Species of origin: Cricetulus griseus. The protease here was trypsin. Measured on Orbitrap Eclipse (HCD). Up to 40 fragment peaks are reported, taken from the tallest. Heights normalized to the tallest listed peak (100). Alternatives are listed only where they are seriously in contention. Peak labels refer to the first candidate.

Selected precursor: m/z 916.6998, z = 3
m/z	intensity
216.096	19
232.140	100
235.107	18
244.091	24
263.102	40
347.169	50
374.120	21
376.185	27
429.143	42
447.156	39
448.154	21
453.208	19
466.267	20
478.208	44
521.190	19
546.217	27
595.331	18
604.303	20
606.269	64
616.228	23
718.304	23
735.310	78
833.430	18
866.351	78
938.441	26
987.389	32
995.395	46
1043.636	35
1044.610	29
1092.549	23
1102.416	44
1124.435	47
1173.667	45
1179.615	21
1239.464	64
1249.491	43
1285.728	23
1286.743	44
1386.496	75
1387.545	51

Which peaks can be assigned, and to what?
  216.096 a2
  232.140 y2
  235.107 DF-CO internal
  244.091 b2
  263.102 DF internal
  347.169 y3
  374.120 DEE internal
  376.185 LDF internal
  478.208 y4
  521.190 FDEE internal
  606.269 y5
  616.228 b5
  735.310 y6
  866.351 y7
  987.389 b8
  995.395 y8
  1102.416 b9
  1124.435 y9
  1239.464 y10
  1249.491 b10

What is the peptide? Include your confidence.
DQDEQEELDFLFDEEMEQMDGR
Est. probability: 0.99

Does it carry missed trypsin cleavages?
Zero.

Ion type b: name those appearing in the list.
b2, b5, b8, b9 and b10.

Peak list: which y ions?
y2, y3, y4, y5, y6, y7, y8, y9 and y10.

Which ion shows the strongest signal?
The ion y2 accounts for m/z 232.140: the last 2 residues (GR), charge 1+.